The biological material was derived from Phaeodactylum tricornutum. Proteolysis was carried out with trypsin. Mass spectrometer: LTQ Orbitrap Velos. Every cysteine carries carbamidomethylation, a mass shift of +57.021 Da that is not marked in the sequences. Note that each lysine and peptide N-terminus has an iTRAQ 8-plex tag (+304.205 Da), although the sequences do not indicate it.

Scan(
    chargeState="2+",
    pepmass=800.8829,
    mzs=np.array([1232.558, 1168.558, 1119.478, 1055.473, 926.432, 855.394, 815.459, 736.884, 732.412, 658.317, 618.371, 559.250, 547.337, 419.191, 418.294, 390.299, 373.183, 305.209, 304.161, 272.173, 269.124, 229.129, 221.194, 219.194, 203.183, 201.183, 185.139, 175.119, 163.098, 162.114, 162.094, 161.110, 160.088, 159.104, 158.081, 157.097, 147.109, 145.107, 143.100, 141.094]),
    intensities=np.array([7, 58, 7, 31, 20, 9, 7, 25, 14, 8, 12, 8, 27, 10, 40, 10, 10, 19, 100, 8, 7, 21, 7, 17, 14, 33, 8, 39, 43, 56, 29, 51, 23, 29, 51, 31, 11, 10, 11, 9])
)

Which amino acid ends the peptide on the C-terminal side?
Arginine, symbol R.

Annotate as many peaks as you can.
175.12 is y1, 304.16 is y2, 419.19 is y3, 418.29 is b1, 547.34 is b2, 618.37 is b3, 732.41 is b4, 658.32 is y6-64, 390.30 is a1, 305.21 is intact tag

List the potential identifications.
IEANM[Oxidation]VGM[Oxidation]DER
Assignment confidence: 0.99
Also possible: nothing close

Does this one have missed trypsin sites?
Count: 0.

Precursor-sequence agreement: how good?
The mass error is -1.7 ppm, as the calculated m/z is 800.8843.

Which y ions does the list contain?
y1, y2 and y3.